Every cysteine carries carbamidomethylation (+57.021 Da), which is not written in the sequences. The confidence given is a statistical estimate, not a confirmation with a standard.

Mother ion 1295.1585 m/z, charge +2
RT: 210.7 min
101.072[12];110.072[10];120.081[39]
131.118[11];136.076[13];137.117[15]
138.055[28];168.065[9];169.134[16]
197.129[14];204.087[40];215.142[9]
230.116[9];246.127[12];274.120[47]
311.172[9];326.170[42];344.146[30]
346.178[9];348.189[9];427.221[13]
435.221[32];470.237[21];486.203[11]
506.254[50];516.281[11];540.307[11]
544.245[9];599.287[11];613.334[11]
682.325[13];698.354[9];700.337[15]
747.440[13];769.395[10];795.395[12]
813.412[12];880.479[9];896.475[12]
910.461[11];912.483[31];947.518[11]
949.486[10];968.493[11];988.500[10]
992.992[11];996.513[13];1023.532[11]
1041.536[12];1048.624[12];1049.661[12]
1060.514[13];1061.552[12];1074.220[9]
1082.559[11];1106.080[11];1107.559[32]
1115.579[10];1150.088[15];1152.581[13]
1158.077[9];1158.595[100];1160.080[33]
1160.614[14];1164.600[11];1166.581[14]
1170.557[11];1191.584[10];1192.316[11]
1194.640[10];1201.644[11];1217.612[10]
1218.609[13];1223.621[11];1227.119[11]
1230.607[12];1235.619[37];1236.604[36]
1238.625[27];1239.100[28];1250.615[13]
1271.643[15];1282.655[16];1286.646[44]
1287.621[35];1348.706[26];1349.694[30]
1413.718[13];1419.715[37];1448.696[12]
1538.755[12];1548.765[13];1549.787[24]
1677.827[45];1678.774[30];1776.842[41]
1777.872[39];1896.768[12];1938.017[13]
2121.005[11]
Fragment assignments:
- 1158.595: y21++
- 506.254: y5
- 274.120: b2
- 1677.827: y15
- 1286.646: precursor-NH3++
- 326.170: internal PVE
- 1419.715: y13
- 1235.619: y11
- 1107.559: y10
- 435.221: y4
- 912.483: b8
- 1238.625: y22++
- 1348.706: y12
- 470.237: b4
- 169.134: internal PV-CO
- 1150.088: y21-NH3++
- 700.337: b6
- 197.129: internal PV
- 747.440: y7
- 682.325: b6-H2O
- 1060.514: y19++
- 1548.765: y14
- 1218.609: y11-H2O iso1
- 427.221: internal PVET
- 1152.581: b10-H2O
- 246.127: a2
- 1041.536: b9
- 101.072: imm. Q
- 795.395: b7-H2O
- 813.412: b7
- 1170.557: b10
- 540.307: internal PVETL
- 947.518: y9
- 486.203: internal CPVE
- 1223.621: b11-H2O
- 1023.532: b9-H2O
- 599.287: b5
- 1217.612: y11-H2O
- 348.189: y3
- 215.142: internal TL
Best candidate: ICPVETLVEEAIQCAEKIASNSK
How sure: confident, 99%
PTMs: only the fixed ones; Formula: C109H185N29O39S2; Calculated monoisotopic mass: 2588.2826 Da; Error: +7.7 ppm; Bond coverage: 17 of 22; Source protein: Enoyl-CoA hydratase, mitochondrial (ECHS1, P30084); Observed mass: 2588.302 Da

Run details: Sample: Homo sapiens. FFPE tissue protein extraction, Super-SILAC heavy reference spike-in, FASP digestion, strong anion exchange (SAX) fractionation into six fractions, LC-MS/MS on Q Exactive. Digestion protease: trypsin. Ions fragmented via HCD.